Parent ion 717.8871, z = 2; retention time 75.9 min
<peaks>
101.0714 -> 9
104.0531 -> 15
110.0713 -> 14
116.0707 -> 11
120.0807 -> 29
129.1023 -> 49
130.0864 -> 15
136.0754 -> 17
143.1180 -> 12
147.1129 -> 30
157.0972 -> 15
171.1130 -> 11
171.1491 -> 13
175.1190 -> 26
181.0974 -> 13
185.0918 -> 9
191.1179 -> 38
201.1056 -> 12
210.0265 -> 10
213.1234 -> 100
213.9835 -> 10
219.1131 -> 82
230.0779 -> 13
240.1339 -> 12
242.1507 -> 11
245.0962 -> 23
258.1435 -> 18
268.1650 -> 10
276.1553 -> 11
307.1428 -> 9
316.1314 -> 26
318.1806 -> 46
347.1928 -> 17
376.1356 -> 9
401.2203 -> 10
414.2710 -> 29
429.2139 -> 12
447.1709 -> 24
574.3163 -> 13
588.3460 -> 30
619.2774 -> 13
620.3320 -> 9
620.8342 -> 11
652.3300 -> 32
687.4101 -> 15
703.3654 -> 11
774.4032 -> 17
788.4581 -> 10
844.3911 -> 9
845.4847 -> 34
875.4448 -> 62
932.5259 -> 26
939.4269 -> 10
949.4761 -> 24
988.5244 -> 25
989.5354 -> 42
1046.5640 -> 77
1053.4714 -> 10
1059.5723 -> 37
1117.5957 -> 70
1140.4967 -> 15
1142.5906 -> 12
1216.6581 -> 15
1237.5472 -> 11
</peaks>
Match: AFVAGGSGTVGSGIVR
Reliability: secure, 99%
Modified residues: none
Formula: C62H103N19O20
Calculated mass: 1433.7627 Da
Intensity explained: 39%
Measured neutral mass: 1433.760 Da
Cleavage: one end was not made by the enzyme
Explained peaks: 175.1190 -> y1; 588.3460 -> y6; 687.4101 -> y7; 788.4581 -> y8; 845.4847 -> y9; 932.5259 -> y10; 989.5354 -> y11; 1046.5640 -> y12; 1117.5957 -> y13; 1216.6581 -> y14; 219.1131 -> b2; 318.1806 -> b3; 191.1179 -> a2; 240.1339 -> internal GTV-H2O; 258.1435 -> internal GTV; 120.0807 -> immonium F

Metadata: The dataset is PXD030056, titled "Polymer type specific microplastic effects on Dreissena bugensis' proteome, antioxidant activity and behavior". organism=Dreissena rostriformis bugensis. Sample conditions: material: digestive gland. Protease: trypsin. Acquisition was done on Q Exactive HF-X.